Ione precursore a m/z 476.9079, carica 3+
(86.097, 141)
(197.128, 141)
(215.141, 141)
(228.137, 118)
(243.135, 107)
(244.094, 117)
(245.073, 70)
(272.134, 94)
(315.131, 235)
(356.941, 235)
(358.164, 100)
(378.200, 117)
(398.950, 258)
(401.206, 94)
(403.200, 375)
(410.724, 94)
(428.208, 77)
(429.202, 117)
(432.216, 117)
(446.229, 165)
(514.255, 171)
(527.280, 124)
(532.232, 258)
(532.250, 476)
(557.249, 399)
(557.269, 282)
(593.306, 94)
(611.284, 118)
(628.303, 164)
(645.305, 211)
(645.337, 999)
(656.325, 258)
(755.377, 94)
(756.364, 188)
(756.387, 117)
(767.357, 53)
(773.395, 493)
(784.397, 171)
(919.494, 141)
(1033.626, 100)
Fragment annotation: 86.10 is Imm-L/I, 215.14 is a(2), 228.14 is QV internal, 243.14 is b(2), 244.09 is EN internal, 272.13 is y(2)-NH3, 315.13 is DAQ internal, 358.16 is b(3), 378.20 is y(6)-H2O++, 401.21 is a(4), 403.20 is y(3), 429.20 is b(4), 527.28 is y(9)-H2O++, 532.25 is y(4), 557.25 is b(5), 628.30 is y(5)-NH3, 645.34 is y(5), 656.33 is b(6), 755.38 is y(6)-H2O, 756.36 is y(6)-NH3, 767.36 is b(7)-NH3, 773.40 is y(6), 784.40 is b(7)
Peptide call: LEDAQVQLENNR 99%
Modified residues: none; Chemical formula: C58H97N19O23; Matched intensity: 66%; Cleavages seen: 8 of 11; Protein match: Endoribonuclease YicC (yicC, P23839); Protein positions: 189-200; Protein's organism: Escherichia coli; Precursor neutral mass: 1427.702 Da

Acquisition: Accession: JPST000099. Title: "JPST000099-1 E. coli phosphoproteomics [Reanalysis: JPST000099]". Sampled organism(s): Escherichia coli. Recorded for this sample: extract: phosphopeptide enrichment. Enzyme: trypsin. The data come from TripleTOF 5600.